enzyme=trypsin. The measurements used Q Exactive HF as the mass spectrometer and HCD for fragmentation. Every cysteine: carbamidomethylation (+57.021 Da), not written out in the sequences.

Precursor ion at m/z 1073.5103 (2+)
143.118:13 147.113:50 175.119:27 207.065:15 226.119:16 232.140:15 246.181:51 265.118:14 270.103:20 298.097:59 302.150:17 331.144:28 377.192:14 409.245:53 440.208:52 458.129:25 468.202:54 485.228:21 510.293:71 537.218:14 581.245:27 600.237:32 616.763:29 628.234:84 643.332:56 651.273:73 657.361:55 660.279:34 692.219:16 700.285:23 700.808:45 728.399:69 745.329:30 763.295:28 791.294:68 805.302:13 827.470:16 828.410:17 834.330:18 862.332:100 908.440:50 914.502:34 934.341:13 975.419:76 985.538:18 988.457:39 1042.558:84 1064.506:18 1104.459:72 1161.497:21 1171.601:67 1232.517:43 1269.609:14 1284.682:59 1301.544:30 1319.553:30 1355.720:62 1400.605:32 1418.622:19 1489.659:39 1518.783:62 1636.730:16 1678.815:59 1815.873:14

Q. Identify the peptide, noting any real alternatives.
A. {"AVCHCYALEGASVAFTYVK": 0.99}

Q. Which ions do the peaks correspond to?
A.
147.113 y1+
246.181 y2+
409.245 y3+
510.293 y4+
657.361 y5+
728.399 y6+
827.470 y7+
914.502 y8+
985.538 y9+
1042.558 y10+
1171.601 y11+
1284.682 y12+
1355.720 y13+
1518.783 y14+
1678.815 y15+
1815.873 y16+
908.440 y16++
988.457 y17++
331.144 b3+
468.202 b4+
628.234 b5+
791.294 b6+
862.332 b7+
975.419 b8+
1104.459 b9+
581.245 b10++
1232.517 b11+
616.763 b11++
1319.553 b12+
660.279 b12++
1418.622 b13+
1489.659 b14+
745.329 b14++
1636.730 b15+
1301.544 b12-H2O+
651.273 b12-H2O++
1400.605 b13-H2O+
700.808 b13-H2O++
143.118 a2+
440.208 a4+
600.237 a5+
1064.506 p-H2O++
265.118 TY internal
270.103 CH-CO internal
298.097 CH internal
458.129 CHC internal